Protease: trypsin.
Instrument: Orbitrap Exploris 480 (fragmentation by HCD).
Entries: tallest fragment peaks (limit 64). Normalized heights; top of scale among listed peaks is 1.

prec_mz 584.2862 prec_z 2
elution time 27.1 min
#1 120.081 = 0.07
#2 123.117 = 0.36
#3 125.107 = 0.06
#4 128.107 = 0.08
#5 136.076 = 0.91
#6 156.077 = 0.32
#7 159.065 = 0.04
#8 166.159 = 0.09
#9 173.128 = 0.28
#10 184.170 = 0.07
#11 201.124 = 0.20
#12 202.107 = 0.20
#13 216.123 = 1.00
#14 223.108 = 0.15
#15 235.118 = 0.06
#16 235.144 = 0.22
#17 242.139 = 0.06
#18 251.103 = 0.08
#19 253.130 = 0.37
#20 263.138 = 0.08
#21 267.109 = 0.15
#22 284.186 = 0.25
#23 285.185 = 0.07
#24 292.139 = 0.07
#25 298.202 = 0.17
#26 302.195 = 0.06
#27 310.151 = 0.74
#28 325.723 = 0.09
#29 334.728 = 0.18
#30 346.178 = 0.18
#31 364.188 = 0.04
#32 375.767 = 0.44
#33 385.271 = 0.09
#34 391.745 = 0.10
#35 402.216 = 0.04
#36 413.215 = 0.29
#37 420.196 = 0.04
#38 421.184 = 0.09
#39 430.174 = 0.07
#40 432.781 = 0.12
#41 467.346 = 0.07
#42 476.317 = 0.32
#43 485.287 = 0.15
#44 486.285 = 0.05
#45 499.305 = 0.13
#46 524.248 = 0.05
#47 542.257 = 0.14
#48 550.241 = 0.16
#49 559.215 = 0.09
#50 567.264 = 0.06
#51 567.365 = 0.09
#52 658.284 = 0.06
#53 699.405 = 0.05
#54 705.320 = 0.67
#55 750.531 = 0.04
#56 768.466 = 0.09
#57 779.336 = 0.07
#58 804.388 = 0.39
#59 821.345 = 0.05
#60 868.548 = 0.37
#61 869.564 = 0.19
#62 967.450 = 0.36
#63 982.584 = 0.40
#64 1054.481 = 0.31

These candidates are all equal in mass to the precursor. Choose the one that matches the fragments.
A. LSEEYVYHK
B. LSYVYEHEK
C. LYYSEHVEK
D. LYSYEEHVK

The answer is B.

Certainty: confident
Ion assignments:
413.215,y3
542.257,y4
705.320,y5
804.388,y6
967.450,y7
1054.481,y8
201.124,b2
364.188,b3
524.248,y4-18
346.178,b3-18
173.128,a2
430.174,internal-YEH
559.215,internal-YEHE
136.076,imm(Y)